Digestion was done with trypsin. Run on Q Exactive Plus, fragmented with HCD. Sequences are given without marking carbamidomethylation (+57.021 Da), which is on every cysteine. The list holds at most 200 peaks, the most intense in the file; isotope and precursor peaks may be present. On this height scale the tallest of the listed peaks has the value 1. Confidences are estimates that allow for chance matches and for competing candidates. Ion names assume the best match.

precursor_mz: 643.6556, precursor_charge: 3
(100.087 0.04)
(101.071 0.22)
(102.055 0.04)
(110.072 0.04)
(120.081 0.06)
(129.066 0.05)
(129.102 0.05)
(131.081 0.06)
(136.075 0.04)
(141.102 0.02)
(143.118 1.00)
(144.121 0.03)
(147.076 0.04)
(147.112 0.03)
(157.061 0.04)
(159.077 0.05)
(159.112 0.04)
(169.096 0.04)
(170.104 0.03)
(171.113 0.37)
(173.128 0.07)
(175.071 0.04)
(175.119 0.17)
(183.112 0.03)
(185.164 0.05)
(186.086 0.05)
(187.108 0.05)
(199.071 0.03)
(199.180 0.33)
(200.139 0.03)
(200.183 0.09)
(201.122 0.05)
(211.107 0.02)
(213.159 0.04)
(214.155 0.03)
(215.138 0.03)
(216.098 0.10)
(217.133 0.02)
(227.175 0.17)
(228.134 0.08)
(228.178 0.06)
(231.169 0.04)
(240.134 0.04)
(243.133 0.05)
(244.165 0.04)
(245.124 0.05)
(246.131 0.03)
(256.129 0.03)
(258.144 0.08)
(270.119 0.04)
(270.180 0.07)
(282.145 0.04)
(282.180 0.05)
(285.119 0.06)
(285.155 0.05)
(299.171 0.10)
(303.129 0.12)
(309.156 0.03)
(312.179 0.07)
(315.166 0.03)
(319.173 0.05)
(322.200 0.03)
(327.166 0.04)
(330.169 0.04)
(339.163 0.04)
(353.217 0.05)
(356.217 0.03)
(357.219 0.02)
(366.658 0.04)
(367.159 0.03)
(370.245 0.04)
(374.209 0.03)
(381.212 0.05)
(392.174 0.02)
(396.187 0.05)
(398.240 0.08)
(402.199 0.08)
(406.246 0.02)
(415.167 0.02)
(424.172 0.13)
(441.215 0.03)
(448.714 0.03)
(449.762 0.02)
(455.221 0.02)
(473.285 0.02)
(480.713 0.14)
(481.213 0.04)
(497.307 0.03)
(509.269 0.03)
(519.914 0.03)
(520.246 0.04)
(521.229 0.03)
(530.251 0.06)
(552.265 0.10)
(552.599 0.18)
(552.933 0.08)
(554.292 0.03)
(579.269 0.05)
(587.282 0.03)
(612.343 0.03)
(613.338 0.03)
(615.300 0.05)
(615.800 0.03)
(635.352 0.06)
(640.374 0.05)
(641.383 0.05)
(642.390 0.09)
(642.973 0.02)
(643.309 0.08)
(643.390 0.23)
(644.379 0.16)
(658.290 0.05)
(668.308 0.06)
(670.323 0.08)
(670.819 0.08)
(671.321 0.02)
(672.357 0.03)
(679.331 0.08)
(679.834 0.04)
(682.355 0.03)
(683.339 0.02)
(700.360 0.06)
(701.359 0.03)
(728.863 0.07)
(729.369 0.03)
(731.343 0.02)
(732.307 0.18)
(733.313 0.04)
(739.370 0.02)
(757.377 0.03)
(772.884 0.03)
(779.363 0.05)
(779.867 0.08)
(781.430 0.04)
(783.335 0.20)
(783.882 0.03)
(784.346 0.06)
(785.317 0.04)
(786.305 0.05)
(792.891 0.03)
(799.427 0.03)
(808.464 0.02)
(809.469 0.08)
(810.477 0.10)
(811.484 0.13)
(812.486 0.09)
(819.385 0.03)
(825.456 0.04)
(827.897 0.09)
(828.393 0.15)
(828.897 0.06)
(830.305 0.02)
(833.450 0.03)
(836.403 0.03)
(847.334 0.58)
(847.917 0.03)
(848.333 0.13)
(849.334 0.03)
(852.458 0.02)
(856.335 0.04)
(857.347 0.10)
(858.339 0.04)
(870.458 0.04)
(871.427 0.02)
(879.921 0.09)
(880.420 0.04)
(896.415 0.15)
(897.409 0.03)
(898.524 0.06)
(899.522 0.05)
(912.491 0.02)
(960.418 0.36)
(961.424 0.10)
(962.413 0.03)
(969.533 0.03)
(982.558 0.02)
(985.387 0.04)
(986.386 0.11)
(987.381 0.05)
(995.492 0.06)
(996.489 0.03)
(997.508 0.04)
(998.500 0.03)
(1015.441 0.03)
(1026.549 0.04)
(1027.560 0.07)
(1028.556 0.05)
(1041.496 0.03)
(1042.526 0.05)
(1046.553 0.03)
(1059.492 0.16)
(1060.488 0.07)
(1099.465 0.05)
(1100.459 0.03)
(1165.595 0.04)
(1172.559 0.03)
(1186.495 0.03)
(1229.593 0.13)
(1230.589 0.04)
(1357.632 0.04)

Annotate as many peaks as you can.
175.119: y1
312.179: y2
441.215: y3
732.307: y6
366.658: y6 2+
847.334: y7
424.172: y7 2+
960.418: y8
480.713: y8 2+
1059.492: y9
530.251: y9 2+
1229.593: y11
615.300: y11 2+
679.331: y12 2+
728.863: y13 2+
792.891: y14 2+
836.403: y15 2+
879.921: y16 2+
171.113: b2
258.144: b3
700.360: b7
757.377: b8
870.458: b9
969.533: b10
668.308: y6-CH4SO
783.335: y7-CH4SO
830.305: y7-NH3
392.174: y7-CH4SO 2+
415.167: y7-H2O 2+
896.415: y8-CH4SO
448.714: y8-CH4SO 2+
995.492: y9-CH4SO
1165.595: y11-CH4SO
670.323: y12-H2O 2+
670.819: y12-NH3 2+
783.882: y14-H2O 2+
827.897: y15-NH3 2+
240.134: b3-H2O
327.166: b4-H2O
455.221: b5-H2O
554.292: b6-H2O
682.355: b7-H2O
683.339: b7-NH3
739.370: b8-H2O
852.458: b9-H2O
143.118: a2
147.076: internal SS-CO
157.061: internal SS-H2O
173.128: internal IS-CO
175.071: internal SS
183.112: internal IS-H2O
185.164: internal LV-CO
186.086: internal QG
200.139: internal QV-CO
201.122: internal IS
213.159: internal LV
216.098: internal SQ
228.134: internal QV
270.180: internal GLV
285.119: internal SSQ-H2O
285.155: internal VQG
299.171: internal QGL
303.129: internal SSQ
315.166: internal SQV
398.240: internal VQGL
402.199: internal SSQV
101.071: immonium Q
102.055: immonium E
110.072: immonium H
144.121: a2 iso1
367.159: y6 2+ iso1
481.213: y8 2+ iso1
615.800: y11 2+ iso1
671.321: y12-NH3 2+ iso1
679.834: y12 2+ iso1
701.359: b7 iso1
729.369: y13 2+ iso1
733.313: y6 iso1
828.393: y15-NH3 2+ iso1
828.897: y15-NH3 2+ iso2
848.333: y7 iso1
849.334: y7 iso2
880.420: y16 2+ iso1
961.424: y8 iso1
996.489: y9-CH4SO iso1
1060.488: y9 iso1
1230.589: y11 iso1

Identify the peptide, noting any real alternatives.
GISSQVQGLVIN(+0.98)GSM(+15.99)EHR, 0.99

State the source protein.
cysteine desulfurase (AXG93_107s1240, A0A176WJF5), residues 350 to 367 (not unique: other genes encoding it, 1).

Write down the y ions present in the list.
y1, y2, y3, y6, y7, y8, y9, y11, y12, y13, y14, y15 and y16.

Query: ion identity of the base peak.
The signal at m/z 143.118 is annotated a2: the first 2 residues (GI), charge 1+, minus CO.